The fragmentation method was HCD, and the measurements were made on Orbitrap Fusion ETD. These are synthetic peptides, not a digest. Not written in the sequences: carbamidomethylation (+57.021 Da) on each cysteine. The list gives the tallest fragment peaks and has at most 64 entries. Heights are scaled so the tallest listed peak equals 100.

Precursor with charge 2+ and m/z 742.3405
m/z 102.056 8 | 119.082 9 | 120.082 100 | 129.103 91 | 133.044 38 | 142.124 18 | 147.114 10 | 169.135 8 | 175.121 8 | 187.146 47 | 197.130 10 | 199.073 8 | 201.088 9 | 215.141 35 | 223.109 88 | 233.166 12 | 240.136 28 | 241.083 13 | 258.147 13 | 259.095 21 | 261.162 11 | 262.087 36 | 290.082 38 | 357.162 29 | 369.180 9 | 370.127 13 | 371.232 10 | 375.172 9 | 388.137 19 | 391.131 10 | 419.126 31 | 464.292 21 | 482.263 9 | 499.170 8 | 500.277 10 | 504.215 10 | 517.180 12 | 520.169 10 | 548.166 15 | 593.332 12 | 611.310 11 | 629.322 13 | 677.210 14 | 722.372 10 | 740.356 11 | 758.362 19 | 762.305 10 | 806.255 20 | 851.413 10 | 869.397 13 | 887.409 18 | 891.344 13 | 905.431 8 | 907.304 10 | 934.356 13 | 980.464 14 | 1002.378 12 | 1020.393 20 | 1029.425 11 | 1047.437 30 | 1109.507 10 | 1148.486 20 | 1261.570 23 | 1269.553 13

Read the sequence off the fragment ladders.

The neutral mass calculated from the precursor m/z 742.3405 and charge 2+ is 1482.666 Da.

The y ions, taken from the C-terminus, build up from water plus a proton (19.018):
y2 223.109: +204.091 = a gap that may be F + G (this step gives no order)
y4 464.292: +241.183 = a gap that may be K + L/I (this step gives no order)
y5 593.332: +129.040 = E
y6 722.372: +129.040 = E
y7 851.413: +129.041 = E
y8 980.464: +129.051 = E
y9 1109.507: +129.043 = E
What is left from the last y ion to MH+: 374.17 = a gap, not read here

b ladder from the N-terminus, baseline proton = 1.007:
b2 215.141: +214.134 = a gap that may be L/I + T (this step gives no order)
b3 375.172: +160.031 = C(+57.02)
b4 504.215: +129.043 = E
b6 762.305: +258.090 = a mass that would fit E + E
b7 891.344: +129.039 = E
b8 1020.393: +129.049 = E
b9 1148.486: +128.093 = K
b10 1261.570: +113.084 = L/I
From the last b ion to the whole peptide (MH+ - H2O): 204.09 = a gap that may be F + G (this step gives no order)

Result: (214.134 Da)CEEEEEKL(204.091 Da), incomplete where a mass is shown. L is written for L/I.

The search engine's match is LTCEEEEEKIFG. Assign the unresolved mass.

LT weighs 214.132, for the gap of 214.134.
FG weighs 204.090, for the gap of 204.091.
Calculated mass 1482.655 Da; observed 1482.666 Da.

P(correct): 99%
Fragment ions: Imm-E (102.056); Imm-F (120.082); Imm-C(cam) (133.044); a2 (187.146); b2-H2O (197.130); b2 (215.141); y2 (223.109); int. IF-CO (233.166); int. EK-H2O (240.136); int. EE-H2O (241.083); int. EK (258.147); int. EE (259.095); int. IF (261.162); int. TC (262.087); int. CE (290.082); b3-H2O (357.162); int. EEE-H2O (370.127); int. EKI (371.232); b3 (375.172); int. EEE (388.137); int. TCE (391.131); int. CEE (419.126); y4 (464.292); int. EEKI (500.277); b4 (504.215); int. EEEE (517.180); int. TCEE (520.169); int. CEEE (548.166); y5 (593.332); y6 (722.372); b6 (762.305); y7 (851.413); b7 (891.344); y8 (980.464); b8-H2O (1002.378); b8 (1020.393); y9 (1109.507); b9 (1148.486); b10 (1261.570)